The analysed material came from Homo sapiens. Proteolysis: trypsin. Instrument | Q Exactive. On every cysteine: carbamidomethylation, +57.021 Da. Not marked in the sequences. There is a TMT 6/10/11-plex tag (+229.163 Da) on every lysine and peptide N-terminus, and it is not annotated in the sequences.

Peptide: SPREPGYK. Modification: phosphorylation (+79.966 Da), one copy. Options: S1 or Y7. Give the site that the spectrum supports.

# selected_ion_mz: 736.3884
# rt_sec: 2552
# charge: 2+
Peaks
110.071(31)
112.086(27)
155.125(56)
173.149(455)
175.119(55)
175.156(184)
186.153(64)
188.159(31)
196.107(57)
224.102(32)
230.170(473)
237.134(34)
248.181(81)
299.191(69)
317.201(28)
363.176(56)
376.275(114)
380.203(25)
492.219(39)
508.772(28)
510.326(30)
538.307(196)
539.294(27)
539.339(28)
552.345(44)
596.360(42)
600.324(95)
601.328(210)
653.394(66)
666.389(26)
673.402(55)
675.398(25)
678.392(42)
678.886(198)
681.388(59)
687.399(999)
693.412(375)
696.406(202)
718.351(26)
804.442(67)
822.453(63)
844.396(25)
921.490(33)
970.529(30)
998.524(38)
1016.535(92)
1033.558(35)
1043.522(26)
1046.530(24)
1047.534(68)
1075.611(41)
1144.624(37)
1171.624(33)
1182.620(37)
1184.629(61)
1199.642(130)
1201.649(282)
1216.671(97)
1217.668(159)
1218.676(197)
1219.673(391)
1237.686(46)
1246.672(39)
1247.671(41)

The modification is assigned to S1: S[+79.9663]PREPGYK. The signal assigned to y7++ at 538.307, y4 at 693.412 and y5 at 822.453 is compatible with S1 and not with Y7.

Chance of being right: 0.99
Peak labels: immonium R-NH3 (112.086), intact tag (230.170), y1 (376.275), y7++ (538.307), y2 (539.339), b3-H3PO4 (552.345), y3 (596.360), y4-H2O (675.398), b4-H3PO4 (681.388), parent-H3PO4++ (687.399), y4 (693.412), y5-H2O (804.442), y5 (822.453), b7-H3PO4 (998.524), y7 (1075.611)